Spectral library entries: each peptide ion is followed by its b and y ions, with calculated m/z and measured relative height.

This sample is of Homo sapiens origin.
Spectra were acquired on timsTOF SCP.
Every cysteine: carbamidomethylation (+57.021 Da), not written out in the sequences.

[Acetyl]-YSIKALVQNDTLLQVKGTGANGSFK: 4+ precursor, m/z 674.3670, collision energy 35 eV
219.621	5	y4^2
438.235	56	y4
473.274	100	b8^2
533.288	18	y11^2
552.278	50	y5
623.315	32	y6
638.333	56	b11^2
694.875	52	b12^2
718.413	62	b6
751.417	50	b13^2
818.439	97	y16^2
966.500	54	y10
1065.569	27	y11
1274.674	5	b24^2

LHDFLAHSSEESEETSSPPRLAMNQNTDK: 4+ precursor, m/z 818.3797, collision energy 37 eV
251.150	46	b2
366.177	50	b3
417.716	62	b7^2
477.230	72	y4
504.749	100	b9^2
513.246	85	b4
626.330	67	b5
692.854	65	y12^2
697.367	43	b6
719.332	74	y6
779.886	61	y14^2
856.874	81	b15^2
894.931	57	y16^2
959.452	70	y17^2
1067.490	66	y19^2
1190.595	44	y10
1287.647	16	y11

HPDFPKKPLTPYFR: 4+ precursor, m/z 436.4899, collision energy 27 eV
291.655	100	y4^2
322.187	49	y2
350.146	47	b3
485.251	79	y3
497.214	81	b4
582.303	90	y4
683.351	50	y5
893.488	75	y7

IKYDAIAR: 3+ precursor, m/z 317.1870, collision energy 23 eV
246.156	53	y2
359.240	87	y3
405.250	62	b3
430.277	54	y4
545.304	46	y5
708.367	100	y6

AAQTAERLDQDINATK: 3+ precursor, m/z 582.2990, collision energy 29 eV
319.198	39	y3
364.688	15	b7^2
372.188	38	b4
433.241	48	y4
587.315	60	y10^2
651.836	24	y11^2
687.355	66	y12^2
737.878	100	y13^2
801.908	24	y14^2
837.426	38	y15^2
904.437	26	y8

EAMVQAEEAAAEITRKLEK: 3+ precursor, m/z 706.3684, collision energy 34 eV
276.155	29	y2
332.127	58	b3
389.239	50	y3
431.196	42	b4
559.254	58	b5
579.846	56	y10^2
679.886	22	y12^2
744.407	23	y13^2
774.483	26	y6
779.925	46	y14^2
843.955	100	y15^2
887.567	19	y7
893.489	49	y16^2
959.009	42	y17^2
959.414	35	b9
985.996	16	b18^2
1016.610	34	y8
1087.647	20	y9
1158.684	15	y10
1230.531	25	b12
1358.764	23	y12

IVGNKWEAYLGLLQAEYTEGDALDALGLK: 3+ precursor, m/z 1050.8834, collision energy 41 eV
317.218	67	y3
384.224	69	b4
587.816	72	b10^2
616.327	88	b11^2
616.366	78	y6
672.869	90	b12^2
683.348	95	y13^2
729.411	67	b13^2
800.488	42	y8
827.441	43	b7
828.959	53	b15^2
847.418	100	y16^2
898.478	51	b8
915.515	36	y9
972.536	22	y10
975.012	93	b17^2
1045.554	83	y20^2
1101.579	52	y11
1202.626	38	y12
1494.732	48	y14
1565.769	31	y15